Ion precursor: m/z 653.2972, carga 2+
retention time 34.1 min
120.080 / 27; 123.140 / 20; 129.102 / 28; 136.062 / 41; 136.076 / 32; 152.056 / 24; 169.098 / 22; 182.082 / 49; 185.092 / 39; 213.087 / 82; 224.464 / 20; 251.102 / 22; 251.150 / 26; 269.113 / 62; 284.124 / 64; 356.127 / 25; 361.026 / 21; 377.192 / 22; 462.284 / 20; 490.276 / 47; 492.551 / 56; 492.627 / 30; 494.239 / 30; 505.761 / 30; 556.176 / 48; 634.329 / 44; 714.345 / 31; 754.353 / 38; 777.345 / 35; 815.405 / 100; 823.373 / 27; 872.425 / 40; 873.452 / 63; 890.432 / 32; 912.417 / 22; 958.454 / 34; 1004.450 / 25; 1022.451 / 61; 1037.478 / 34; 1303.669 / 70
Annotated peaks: y1 at 182.08; y2 at 269.11; y9 at 1022.45; b2 at 213.09; b3 at 284.12; b8 at 777.35; b9 at 890.43; b10 at 1037.48; y2-18 at 251.10; y9-18 at 1004.45; b9-18 at 872.43; a2 at 185.09; internal APAH at 377.19; internal PAHTS at 494.24; Imm-Y at 136.08
Proposed sequence: DPAPAHTSIM[+15.9949]SY
Match confidence: very strong, 99%
Mods: oxidation on M10
Chemical formula: C56H84N14O20S
Precursor mass error: +7.0 ppm
Share of listed intensity explained: 41%
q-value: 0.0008
Neutral mass: 1304.580 Da

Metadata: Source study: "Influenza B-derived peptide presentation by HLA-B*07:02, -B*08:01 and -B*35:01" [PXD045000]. The sample is from Homo sapiens. Cryomilled cell lysis, HLA-I immunoaffinity purification with W6/32, acid elution, RP-HPLC fractionation pooled into 9 pools, iRT peptides spiked; DDA LC-MS/MS on Q Exactive Plus. Conditions of this sample: strain: C1R.B*35:01; material: B-lymphoblastoid cells; genotype: transfected with HLA-B*35:01; treatment: uninfected; extract: HLA class I peptides immunopurified with W6/32 antibody; fraction: pool 5. No protease step here; the peptides were measured undigested.